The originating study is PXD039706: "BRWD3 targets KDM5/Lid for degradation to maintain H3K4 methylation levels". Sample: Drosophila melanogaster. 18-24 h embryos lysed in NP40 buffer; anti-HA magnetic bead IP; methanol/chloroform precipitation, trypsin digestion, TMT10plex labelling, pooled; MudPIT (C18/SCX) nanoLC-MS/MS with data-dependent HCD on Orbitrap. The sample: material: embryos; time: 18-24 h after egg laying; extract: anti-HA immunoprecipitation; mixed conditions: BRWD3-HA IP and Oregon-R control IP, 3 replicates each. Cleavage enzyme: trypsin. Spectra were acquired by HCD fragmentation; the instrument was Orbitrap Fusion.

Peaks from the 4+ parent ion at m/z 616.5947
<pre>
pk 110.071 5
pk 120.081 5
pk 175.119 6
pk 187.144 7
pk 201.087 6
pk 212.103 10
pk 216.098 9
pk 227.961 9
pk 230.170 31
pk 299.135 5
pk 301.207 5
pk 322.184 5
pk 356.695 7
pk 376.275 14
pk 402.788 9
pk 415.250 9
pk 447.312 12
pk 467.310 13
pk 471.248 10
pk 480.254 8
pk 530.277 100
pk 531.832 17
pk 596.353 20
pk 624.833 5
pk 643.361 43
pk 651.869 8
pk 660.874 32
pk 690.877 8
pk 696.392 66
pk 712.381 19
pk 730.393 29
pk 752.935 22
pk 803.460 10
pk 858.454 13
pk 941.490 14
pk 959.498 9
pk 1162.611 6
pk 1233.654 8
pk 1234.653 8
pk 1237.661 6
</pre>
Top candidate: [+229.1629]-ANDLSQTLAEEEEK[+229.1629]AK[+229.1629]
Conf.: near certain, 99%
Elemental formula: C97[13C]12H182N23[15N]3O37; Calculated mass: 2462.3473 Da; Precursor neutral mass: 2462.350 Da; Stretches of unproven order: none
Peaks accounted for:
201.087 int(AE)
216.098 int(SQ)
230.170 whole tag
301.207 b1
376.275 y1
402.788 y3^2
415.250 b2
447.312 y2
467.310 y4^2
530.277 b3
531.832 y5^2
596.353 y6^2
643.361 b4
651.869 y7-18^2
660.874 y7^2
696.392 y8^2
712.381 b5-18
730.393 b5
752.935 y9^2
803.460 y10^2
858.454 b6
941.490 b7-18
959.498 b7